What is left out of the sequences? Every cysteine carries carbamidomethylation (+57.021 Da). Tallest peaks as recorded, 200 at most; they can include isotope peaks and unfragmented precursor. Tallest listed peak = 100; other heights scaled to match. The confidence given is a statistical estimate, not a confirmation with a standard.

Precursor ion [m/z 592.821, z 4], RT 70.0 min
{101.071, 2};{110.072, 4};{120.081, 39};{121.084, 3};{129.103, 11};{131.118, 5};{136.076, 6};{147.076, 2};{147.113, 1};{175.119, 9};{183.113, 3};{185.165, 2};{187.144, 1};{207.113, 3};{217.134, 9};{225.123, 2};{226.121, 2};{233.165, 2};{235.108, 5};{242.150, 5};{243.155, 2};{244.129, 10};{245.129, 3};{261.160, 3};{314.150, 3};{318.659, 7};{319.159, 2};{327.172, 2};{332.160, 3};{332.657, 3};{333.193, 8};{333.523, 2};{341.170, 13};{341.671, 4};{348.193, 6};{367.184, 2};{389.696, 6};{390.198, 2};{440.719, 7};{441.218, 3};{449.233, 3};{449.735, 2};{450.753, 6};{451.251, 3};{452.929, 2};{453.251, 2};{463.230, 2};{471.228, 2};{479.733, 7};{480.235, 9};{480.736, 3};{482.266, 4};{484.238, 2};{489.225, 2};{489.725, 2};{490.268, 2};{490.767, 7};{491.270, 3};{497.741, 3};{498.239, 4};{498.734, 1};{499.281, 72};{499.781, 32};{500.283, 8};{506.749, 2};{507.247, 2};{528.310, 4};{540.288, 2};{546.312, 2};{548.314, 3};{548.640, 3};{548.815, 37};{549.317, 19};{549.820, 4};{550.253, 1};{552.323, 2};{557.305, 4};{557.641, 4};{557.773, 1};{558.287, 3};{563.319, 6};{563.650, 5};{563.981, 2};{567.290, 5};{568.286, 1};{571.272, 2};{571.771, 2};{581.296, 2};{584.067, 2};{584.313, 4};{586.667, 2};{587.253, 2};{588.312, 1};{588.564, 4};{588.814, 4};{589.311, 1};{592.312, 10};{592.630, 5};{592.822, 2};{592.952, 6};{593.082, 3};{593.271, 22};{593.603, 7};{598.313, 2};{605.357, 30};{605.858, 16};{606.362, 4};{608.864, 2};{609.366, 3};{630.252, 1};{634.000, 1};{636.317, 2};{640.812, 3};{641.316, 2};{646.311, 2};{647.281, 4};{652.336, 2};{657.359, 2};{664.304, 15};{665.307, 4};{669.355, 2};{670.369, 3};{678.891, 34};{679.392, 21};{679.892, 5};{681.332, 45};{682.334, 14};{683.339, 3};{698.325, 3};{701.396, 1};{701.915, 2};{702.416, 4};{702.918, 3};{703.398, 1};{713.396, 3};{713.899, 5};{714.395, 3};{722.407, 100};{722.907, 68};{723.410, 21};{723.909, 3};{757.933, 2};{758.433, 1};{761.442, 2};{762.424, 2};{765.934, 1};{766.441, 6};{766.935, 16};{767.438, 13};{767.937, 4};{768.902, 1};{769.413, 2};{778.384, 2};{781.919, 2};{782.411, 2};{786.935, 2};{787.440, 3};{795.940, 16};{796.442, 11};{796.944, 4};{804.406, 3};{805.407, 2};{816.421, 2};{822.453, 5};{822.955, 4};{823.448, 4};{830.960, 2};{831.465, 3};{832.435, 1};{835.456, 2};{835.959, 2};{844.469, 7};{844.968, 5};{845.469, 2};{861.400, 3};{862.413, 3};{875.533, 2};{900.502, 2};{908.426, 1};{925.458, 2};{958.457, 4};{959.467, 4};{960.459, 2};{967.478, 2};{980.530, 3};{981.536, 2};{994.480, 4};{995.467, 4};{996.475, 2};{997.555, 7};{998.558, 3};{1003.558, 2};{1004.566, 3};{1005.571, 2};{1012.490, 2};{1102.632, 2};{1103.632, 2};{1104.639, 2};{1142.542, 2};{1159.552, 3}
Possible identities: {"[Gln->pyro-Glu]-QVKNNNPFSFLVPPKESQRR": "99%"}
PTMs: cyclisation to pyroglutamate on the N-terminus
Elemental formula: C106H166N32O30
Calculated monoisotopic mass: 2367.2448 Da
Intensity explained: 70%
Bond coverage: 12 of 19
Precursor neutral mass: 2367.255 Da
Interpreted peaks: 101.071 = imm. Q | 120.081 = imm. F | 121.084 = imm. F iso1 | 175.119 = y1 | 183.113 = a2 | 207.113 = internal FS-CO | 217.134 = internal PF-CO | 233.165 = internal FL-CO | 235.108 = internal FS | 245.129 = internal PF | 261.160 = internal FL | 332.160 = b6-H2O++ | 332.657 = b6-NH3++ | 333.193 = y8+++ | 341.170 = b6++ | 341.671 = b6++ iso1 | 348.193 = internal SFL | 389.696 = b7++ | 390.198 = b7++ iso1 | 450.753 = y7++ | 451.251 = y7++ iso1 | 452.929 = y11+++ | 453.251 = b4 | 463.230 = b8++ | 471.228 = internal KNNN | 490.767 = y8-NH3++ | 491.270 = y8-NH3++ iso1 | 497.741 = b9-H2O++ | 498.239 = b9-H2O++ iso1 | 499.281 = y8++ | 499.781 = y8++ iso1 | 500.283 = y8++ iso2 | 506.749 = b9++ | 507.247 = b9++ iso1 | 546.312 = y4 | 548.815 = y9++ | 549.317 = y9++ iso1 | 549.820 = y9++ iso2 | 563.319 = y14+++ | 563.650 = y14+++ iso1 | 563.981 = y14+++ iso2 | 567.290 = b5 | 571.272 = b10-H2O++ | 571.771 = b10-H2O++ iso1 | 588.312 = p-H2O++++ | 588.564 = p-NH3++++ | 588.814 = p-NH3++++ iso1 | 592.312 = internal PFSFL | 592.822 = p++++ | 605.357 = y10++ | 605.858 = y10++ iso1 | 606.362 = y10++ iso2 | 664.304 = b6-NH3 | 665.307 = b6-NH3 iso1 | 678.891 = y11++ | 679.392 = y11++ iso1 | 679.892 = y11++ iso2 | 681.332 = b6 | 682.334 = b6 iso1 | 683.339 = b6 iso2 | 713.396 = y12-H2O++ | 713.899 = y12-NH3++ | 714.395 = y12-NH3++ iso1 | 722.407 = y12++ | 722.907 = y12++ iso1 | 723.410 = y12++ iso2 | 723.909 = y12++ iso3 | 778.384 = b7 | 786.935 = y13-H2O++ | 787.440 = y13-H2O++ iso1 | 795.940 = y13++ | 796.442 = y13++ iso1 | 796.944 = y13++ iso2 | 835.456 = y14-H2O++ | 835.959 = y14-H2O++ iso1 | 844.469 = y14++ | 844.968 = y14++ iso1 | 845.469 = y14++ iso2 | 900.502 = y7 | 908.426 = b8-NH3 | 925.458 = b8 | 980.530 = y8-NH3 | 981.536 = y8-NH3 iso1 | 994.480 = b9-H2O | 995.467 = b9-NH3 | 996.475 = b9-NH3 iso1 | 997.555 = y8 | 998.558 = y8 iso1 | 1012.490 = b9 | 1159.552 = b10

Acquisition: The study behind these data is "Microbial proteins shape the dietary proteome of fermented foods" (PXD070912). Recorded for this sample: material: tempeh; extract: SDS lysate, S-Trap tryptic peptides. The protein sample was treated with trypsin for digestion. Instrument: Orbitrap Exploris 480, HCD.